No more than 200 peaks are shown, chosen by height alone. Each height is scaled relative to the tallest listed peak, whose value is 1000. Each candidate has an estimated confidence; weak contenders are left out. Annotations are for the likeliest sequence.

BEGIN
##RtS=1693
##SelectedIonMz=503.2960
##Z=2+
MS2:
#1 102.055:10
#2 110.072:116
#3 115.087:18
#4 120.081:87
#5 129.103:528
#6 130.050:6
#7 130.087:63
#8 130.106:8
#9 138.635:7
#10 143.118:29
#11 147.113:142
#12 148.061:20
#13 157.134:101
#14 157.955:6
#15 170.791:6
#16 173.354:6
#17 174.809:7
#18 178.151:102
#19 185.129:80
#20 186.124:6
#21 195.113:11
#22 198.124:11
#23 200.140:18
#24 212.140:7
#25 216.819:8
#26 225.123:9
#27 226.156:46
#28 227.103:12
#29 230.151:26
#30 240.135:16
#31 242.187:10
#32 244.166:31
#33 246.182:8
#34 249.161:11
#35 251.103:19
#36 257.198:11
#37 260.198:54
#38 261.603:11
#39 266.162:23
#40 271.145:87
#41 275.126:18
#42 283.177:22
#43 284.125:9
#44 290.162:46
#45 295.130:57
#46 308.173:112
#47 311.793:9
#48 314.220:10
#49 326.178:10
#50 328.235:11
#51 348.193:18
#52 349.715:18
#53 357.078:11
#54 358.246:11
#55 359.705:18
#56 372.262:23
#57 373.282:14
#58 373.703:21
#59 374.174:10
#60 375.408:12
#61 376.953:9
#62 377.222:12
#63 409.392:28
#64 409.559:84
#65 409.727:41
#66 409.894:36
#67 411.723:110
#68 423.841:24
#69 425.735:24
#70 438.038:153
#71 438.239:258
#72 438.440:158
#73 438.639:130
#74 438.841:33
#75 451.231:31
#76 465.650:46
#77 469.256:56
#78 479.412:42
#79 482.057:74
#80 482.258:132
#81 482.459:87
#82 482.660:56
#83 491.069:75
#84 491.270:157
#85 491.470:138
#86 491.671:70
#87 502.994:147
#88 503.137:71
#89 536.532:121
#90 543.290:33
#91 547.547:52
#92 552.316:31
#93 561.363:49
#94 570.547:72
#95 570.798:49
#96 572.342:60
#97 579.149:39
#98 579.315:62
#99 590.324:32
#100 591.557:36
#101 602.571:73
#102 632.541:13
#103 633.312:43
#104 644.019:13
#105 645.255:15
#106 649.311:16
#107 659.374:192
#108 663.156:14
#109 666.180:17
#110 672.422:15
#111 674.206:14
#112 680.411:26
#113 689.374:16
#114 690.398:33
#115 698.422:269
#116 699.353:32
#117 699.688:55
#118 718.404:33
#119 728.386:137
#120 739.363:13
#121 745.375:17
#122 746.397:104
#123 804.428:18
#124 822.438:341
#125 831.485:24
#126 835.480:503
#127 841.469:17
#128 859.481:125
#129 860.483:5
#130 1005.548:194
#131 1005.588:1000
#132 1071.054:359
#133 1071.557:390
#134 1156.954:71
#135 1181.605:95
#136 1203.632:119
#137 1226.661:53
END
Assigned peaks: 110.072 H immonium, 129.103 y1-H2O, 130.087 y1-NH3, 130.106 y1-H2O iso1, 143.118 a2, 147.113 y1, 242.187 y2-H2O, 260.198 y2, 290.162 b3-H2O, 308.173 b3, 349.715 y6^2+, 373.282 y3, 373.703 b7^2+, 409.727 y7-NH3^2+, 561.363 y5, 633.312 b6, 680.411 y6-H2O, 698.422 y6, 718.404 a7, 728.386 b7-H2O, 746.397 b7, 831.485 a8, 835.480 y7, 841.469 b8-H2O, 859.481 b8, 860.483 b8 iso1, 1005.588 precursor
Best hit: GLHHTSLLK, probability 0.99
Formula: C45H76N14O12
Calculated monoisotopic mass: 1004.5767 Da
Error: +0.7 ppm
Bond coverage: 6 of 8
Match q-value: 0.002
Protein match: Sphingomyelin phosphodiesterase 4 (SMPD4, Q9NXE4)
Order taken from the database: G1-L2, T5-S6

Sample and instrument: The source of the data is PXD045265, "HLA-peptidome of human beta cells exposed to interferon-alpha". Organism(s): Homo sapiens. Sample conditions: strain: ECN90 beta-cell line; material: pancreatic beta cells; treatment: interferon-alpha; fraction: even HPLC fractions pool. Protease digestion: not performed. Run on Q Exactive HF.